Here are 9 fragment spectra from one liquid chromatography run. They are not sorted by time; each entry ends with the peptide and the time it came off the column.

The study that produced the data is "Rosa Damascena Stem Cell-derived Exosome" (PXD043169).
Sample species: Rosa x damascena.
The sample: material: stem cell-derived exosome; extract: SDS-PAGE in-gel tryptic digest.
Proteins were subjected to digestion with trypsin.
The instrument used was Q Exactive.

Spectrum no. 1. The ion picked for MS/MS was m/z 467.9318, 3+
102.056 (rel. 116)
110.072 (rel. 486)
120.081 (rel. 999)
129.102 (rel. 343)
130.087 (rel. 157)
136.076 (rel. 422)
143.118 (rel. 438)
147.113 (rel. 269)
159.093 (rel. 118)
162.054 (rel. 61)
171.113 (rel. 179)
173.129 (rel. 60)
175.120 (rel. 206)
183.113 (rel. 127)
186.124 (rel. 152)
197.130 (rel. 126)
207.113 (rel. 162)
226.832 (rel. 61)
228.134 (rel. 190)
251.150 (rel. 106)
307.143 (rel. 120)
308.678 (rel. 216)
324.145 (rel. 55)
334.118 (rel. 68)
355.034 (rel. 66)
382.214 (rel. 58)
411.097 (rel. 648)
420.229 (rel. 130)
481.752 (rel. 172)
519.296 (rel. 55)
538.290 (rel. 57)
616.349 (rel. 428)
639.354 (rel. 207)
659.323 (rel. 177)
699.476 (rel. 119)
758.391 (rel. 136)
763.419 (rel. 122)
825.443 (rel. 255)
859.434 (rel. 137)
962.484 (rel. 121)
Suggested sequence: LNVLHWHVIDR (confidence 98%)
Fragment annotation: 110.072 -> Imm-H; 825.443 -> y6; 639.354 -> y5; 175.120 -> y1; 228.134 -> b2; 481.752 -> y7 2+; 763.419 -> b6; 962.484 -> y7; 159.093 -> Imm-W; 382.214 -> b6 2+; 538.290 -> y8 2+
RT: 83.9 min

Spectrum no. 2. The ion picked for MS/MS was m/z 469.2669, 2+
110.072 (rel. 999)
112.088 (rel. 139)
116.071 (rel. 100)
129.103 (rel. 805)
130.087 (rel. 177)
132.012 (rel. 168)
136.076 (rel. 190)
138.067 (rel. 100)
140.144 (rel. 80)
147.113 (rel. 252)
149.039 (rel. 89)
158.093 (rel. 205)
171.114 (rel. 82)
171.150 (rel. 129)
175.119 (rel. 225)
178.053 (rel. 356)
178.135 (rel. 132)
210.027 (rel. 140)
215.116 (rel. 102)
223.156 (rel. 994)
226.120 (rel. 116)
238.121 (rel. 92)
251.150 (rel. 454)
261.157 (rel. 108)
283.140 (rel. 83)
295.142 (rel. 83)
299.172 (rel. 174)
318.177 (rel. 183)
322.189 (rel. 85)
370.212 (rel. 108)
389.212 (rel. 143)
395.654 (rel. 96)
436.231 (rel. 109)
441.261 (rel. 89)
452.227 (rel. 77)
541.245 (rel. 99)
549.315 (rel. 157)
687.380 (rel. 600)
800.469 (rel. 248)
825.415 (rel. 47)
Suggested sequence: HIANLAGNK (confidence 99%)
Fragment annotation: 110.072 -> Imm-H; 223.156 -> a2; 129.103 -> y1-H2O; 687.380 -> y7; 251.150 -> b2; 147.113 -> y1; 800.469 -> y8; 318.177 -> y3; 130.087 -> y1-NH3; 299.172 -> IAN internal; 549.315 -> b5; 389.212 -> y4; 436.231 -> b4; 261.157 -> y2; 370.212 -> ANLA internal; 322.189 -> b3
RT: 25.7 min

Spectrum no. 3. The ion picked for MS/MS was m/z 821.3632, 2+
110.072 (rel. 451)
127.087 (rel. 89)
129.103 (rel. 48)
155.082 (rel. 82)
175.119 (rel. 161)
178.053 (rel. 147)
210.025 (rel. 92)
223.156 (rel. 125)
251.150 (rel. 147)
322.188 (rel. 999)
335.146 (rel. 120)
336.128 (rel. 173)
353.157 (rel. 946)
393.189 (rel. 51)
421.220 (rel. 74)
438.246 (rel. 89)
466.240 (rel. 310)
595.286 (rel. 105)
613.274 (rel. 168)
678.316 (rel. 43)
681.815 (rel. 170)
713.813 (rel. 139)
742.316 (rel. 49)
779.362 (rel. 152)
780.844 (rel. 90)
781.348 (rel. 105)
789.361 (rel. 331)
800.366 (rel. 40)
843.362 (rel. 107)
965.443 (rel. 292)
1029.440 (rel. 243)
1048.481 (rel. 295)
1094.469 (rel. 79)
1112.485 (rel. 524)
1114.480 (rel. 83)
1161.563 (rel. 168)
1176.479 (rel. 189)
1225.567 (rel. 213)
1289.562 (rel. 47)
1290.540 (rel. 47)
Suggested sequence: TNHIM(ox)WTM(ox)GTDFR (confidence 99%)
Fragment annotation: 322.188 -> y2; 353.157 -> b3; 1112.485 -> y9-CH4SO; 110.072 -> Imm-H; 789.361 -> precursor-CH4SO 2+; 466.240 -> b4; 965.443 -> y8-CH4SO; 1029.440 -> y8; 1225.567 -> y10-CH4SO; 1176.479 -> y9; 336.128 -> b3-NH3; 681.815 -> y11-CH4SO 2+; 613.274 -> b5; 175.119 -> y1; 779.362 -> y7-CH4SO; 251.150 -> HI internal; 713.813 -> y11 2+; 223.156 -> HI-CO internal; 335.146 -> b3-H2O; 843.362 -> y7; 781.348 -> b6-H2O; 595.286 -> y5; 438.246 -> a4; 742.316 -> y6; 1289.562 -> y10; 678.316 -> y6-CH4SO
RT: 67.6 min

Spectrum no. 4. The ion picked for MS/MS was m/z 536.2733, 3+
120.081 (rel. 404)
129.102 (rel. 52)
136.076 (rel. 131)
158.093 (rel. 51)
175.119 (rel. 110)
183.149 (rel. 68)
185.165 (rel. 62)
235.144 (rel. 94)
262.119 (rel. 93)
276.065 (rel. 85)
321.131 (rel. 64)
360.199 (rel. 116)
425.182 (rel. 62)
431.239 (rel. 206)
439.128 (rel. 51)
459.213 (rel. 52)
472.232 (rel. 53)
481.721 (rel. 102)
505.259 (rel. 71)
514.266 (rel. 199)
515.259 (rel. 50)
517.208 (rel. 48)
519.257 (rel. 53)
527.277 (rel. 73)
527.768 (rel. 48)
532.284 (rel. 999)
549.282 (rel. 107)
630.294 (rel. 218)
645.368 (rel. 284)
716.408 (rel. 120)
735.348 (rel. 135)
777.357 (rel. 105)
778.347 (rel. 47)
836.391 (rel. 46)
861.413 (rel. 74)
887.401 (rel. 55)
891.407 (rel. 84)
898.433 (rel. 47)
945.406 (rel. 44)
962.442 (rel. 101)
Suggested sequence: LPM(ox)SGQFNAITAQGR (confidence 99%)
Fragment annotation: 532.284 -> y5; 120.081 -> Imm-F; 645.368 -> y6; 630.294 -> b6; 431.239 -> y4; 514.266 -> y5-H2O; 716.408 -> y7; 360.199 -> y3; 175.119 -> y1; 777.357 -> b7; 962.442 -> b9; 262.119 -> FN internal; 891.407 -> b8; 183.149 -> a2; 158.093 -> y1-NH3; 515.259 -> y5-NH3; 517.208 -> PM(ox)SGQ internal; 945.406 -> b9-NH3
RT: 69.8 min

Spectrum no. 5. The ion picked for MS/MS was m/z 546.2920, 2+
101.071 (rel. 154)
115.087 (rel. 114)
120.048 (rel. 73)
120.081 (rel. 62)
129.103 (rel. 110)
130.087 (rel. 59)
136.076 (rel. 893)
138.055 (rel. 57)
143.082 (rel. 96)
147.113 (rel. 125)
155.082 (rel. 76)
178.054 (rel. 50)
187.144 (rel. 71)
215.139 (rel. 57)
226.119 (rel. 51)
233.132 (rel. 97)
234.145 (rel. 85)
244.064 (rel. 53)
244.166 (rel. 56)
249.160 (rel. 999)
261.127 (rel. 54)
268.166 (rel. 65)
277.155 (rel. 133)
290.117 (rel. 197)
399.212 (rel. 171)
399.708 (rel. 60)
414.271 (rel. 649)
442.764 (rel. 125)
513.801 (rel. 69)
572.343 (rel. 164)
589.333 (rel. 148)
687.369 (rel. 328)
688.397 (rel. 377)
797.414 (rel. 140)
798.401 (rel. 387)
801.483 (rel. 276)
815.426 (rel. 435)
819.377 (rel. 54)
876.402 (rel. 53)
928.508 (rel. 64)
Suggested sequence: YIQDGTPGIK (confidence 99%)
Fragment annotation: 249.160 -> a2; 136.076 -> Imm-Y; 414.271 -> y4; 815.426 -> y8; 798.401 -> y8-NH3; 687.369 -> y7; 399.212 -> y8-H2O 2+; 572.343 -> y6; 101.071 -> Imm-Q; 797.414 -> y8-H2O; 277.155 -> b2; 147.113 -> y1; 129.103 -> y1-H2O; 155.082 -> PG internal; 268.166 -> PGI internal; 928.508 -> y9; 399.708 -> y8-NH3 2+; 130.087 -> y1-NH3
RT: 44.6 min

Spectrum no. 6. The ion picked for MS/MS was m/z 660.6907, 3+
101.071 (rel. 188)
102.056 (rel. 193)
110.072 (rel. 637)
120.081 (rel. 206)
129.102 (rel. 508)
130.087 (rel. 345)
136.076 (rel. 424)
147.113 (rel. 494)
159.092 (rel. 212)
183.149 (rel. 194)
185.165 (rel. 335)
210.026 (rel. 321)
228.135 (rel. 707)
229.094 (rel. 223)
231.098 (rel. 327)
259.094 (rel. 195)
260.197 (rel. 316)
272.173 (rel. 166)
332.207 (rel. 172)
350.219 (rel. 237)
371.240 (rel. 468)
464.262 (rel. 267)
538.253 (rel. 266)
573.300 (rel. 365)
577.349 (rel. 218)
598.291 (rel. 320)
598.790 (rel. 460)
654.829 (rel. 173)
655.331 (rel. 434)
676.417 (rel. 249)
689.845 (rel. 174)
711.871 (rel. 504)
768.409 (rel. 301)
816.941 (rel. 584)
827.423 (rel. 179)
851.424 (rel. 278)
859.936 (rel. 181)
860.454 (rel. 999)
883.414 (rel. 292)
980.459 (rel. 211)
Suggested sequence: LNVHLVPHTHDDVGWLK (confidence 99%)
Fragment annotation: 228.135 -> b2; 110.072 -> Imm-H; 129.102 -> y1-H2O; 147.113 -> y1; 130.087 -> y1-NH3; 260.197 -> y2; 464.262 -> b4; 676.417 -> b6; 350.219 -> VHL internal; 577.349 -> b5; 159.092 -> Imm-W; 827.423 -> y14 2+; 689.845 -> b12 2+
RT: 86.0 min

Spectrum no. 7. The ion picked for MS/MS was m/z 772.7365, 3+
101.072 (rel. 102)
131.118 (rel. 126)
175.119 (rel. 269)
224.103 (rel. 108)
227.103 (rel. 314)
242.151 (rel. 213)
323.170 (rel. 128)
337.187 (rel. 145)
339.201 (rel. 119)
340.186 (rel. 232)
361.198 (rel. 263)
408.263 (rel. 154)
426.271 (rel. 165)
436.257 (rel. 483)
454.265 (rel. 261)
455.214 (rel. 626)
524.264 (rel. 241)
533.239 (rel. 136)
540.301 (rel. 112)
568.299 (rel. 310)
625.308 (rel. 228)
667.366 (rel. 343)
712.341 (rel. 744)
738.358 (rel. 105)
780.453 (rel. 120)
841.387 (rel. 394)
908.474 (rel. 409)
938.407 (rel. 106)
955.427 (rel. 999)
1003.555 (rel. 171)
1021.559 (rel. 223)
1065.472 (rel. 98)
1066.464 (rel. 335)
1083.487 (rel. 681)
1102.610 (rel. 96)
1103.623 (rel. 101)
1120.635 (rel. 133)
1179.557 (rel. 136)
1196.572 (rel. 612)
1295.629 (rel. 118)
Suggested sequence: LGPSVPEIDLVLQNESTYWR (confidence 99%)
Fragment annotation: 955.427 -> y7; 712.341 -> y5; 1083.487 -> y8; 455.214 -> PEID internal; 1196.572 -> y9; 436.257 -> b5-H2O; 908.474 -> b9; 841.387 -> y6; 667.366 -> PEIDLV internal; 1066.464 -> y8-NH3; 227.103 -> PE internal; 568.299 -> PEIDL internal; 175.119 -> y1; 361.198 -> y2; 454.265 -> b5; 524.264 -> y3; 340.186 -> PEI internal; 625.308 -> y4; 1021.559 -> b10; 242.151 -> LQ internal; 1003.555 -> b10-H2O; 426.271 -> a5; 337.187 -> b4-H2O; 533.239 -> y8-H2O 2+; 1179.557 -> y9-NH3; 1120.635 -> b11; 1295.629 -> y10; 938.407 -> y7-NH3; 101.072 -> Imm-Q; 1103.623 -> b11-H2O isotope; 1065.472 -> y8-H2O; 1102.610 -> b11-H2O
RT: 106.7 min

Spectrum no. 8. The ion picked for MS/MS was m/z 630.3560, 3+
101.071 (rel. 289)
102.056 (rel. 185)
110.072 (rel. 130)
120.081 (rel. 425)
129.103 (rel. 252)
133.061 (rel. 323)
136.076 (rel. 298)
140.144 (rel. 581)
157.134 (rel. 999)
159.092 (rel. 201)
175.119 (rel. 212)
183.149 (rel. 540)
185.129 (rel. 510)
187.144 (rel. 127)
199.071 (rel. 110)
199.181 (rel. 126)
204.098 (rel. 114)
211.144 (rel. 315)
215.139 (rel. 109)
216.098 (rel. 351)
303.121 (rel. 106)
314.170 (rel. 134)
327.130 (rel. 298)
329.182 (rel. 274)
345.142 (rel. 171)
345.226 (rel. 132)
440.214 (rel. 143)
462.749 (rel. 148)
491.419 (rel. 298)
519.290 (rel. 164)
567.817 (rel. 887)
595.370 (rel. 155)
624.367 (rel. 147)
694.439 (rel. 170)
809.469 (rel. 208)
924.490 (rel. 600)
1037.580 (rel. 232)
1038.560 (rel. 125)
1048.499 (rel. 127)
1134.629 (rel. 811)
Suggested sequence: AIESQLLPLDDVHLGLR (confidence 99%)
Fragment annotation: 157.134 -> a2; 567.817 -> y10 2+; 1134.629 -> y10; 924.490 -> y8; 183.149 -> LP-CO internal; 185.129 -> b2; 216.098 -> SQ internal; 211.144 -> LP internal; 327.130 -> ESQ-H2O internal; 101.071 -> Imm-Q; 329.182 -> SQL internal; 1037.580 -> y9; 175.119 -> y1; 809.469 -> y7; 102.056 -> Imm-E; 345.142 -> ESQ internal; 694.439 -> y6; 519.290 -> y9 2+; 595.370 -> y5; 462.749 -> y8 2+; 624.367 -> y11 2+; 314.170 -> b3; 345.226 -> y3; 110.072 -> Imm-H
RT: 100.7 min

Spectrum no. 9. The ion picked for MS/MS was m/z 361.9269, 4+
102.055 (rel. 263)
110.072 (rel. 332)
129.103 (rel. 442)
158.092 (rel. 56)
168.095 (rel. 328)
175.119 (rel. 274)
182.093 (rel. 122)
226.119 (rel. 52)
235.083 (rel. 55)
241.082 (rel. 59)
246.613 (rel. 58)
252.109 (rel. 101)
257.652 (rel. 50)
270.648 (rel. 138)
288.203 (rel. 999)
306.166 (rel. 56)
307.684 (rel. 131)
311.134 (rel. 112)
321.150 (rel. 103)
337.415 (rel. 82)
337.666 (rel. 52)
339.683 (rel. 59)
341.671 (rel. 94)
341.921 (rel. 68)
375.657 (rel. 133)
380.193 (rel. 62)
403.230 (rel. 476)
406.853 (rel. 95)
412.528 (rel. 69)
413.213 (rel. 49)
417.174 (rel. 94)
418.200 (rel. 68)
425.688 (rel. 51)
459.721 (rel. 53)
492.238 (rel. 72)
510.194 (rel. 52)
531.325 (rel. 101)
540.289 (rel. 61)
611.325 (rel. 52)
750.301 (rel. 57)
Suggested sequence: KNHEEEM(ox)KDLR (confidence 99%)
Fragment annotation: 288.203 -> y2; 403.230 -> y3; 110.072 -> Imm-H; 175.119 -> y1; 102.055 -> Imm-E; 375.657 -> b6-NH3 2+; 307.684 -> y5-CH4SO 2+; 182.093 -> b3-NH3 2+; 311.134 -> b5-NH3 2+; 531.325 -> y4; 252.109 -> NH internal; 339.683 -> y5 2+; 246.613 -> b4-NH3 2+; 750.301 -> b6-NH3; 158.092 -> y1-NH3; 459.721 -> y7-H2O 2+; 510.194 -> NHEE internal; 226.119 -> b2-NH3; 257.652 -> y4-NH3 2+
RT: 16.3 min